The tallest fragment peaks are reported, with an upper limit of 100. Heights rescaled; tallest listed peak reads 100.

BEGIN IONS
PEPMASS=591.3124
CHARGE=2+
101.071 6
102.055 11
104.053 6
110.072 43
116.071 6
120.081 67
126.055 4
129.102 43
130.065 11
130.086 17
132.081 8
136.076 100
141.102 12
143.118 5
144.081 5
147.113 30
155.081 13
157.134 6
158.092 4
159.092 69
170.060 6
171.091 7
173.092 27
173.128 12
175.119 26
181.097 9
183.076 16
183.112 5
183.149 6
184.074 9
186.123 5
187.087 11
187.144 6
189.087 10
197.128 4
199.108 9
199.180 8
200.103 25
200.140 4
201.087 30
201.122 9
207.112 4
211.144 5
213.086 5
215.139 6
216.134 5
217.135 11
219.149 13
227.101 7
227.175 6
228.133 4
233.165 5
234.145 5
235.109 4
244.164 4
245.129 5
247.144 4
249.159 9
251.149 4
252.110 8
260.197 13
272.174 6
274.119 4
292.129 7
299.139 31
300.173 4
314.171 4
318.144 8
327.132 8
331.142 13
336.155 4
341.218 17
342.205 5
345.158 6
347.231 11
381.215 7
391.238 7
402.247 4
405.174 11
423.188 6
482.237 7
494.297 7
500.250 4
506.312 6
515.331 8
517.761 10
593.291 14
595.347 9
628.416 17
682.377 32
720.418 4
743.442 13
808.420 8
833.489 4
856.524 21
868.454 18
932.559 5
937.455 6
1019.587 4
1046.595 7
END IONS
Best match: EALWSTFSIK
Probability correct: 0.99
Also possible: n/a
Calculated mass: 1180.6128 Da; Precursor mass error: -2.2 ppm; Share of listed intensity explained: 36%; Cleavages seen: 8 of 9; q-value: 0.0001; Source protein: D-lactate dehydrogenase (cytochrome) (NCU00904, Q7SCV2); Location: 449-458; Stretches of unproven order: E1-A2
Matched peaks: 147.11 y1, 260.20 y2, 347.23 y3, 494.30 y4, 595.35 y5, 682.38 y6, 868.45 y7, 201.09 b2, 314.17 b3, 500.25 b4, 129.10 y1-H2O, 130.09 y1-NH3, 183.08 b2-H2O, 482.24 b4-H2O, 102.06 a1, 173.09 a2, 318.14 int STF-H2O, 336.16 int STF, 423.19 int STFS, 120.08 imm F, 159.09 imm W

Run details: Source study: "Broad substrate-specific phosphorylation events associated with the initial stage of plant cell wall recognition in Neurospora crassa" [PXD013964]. Source organism: Neurospora crassa. Conditions of this sample: strain: FGSC 2489; genotype: wild type; medium: Vogel's salts, pre-grown on 2% sucrose; treatment: glucomannodextrins; dose: 2 mM; time: 2 minute. Peptides were generated by digestion with trypsin. Source instrument: Q Exactive.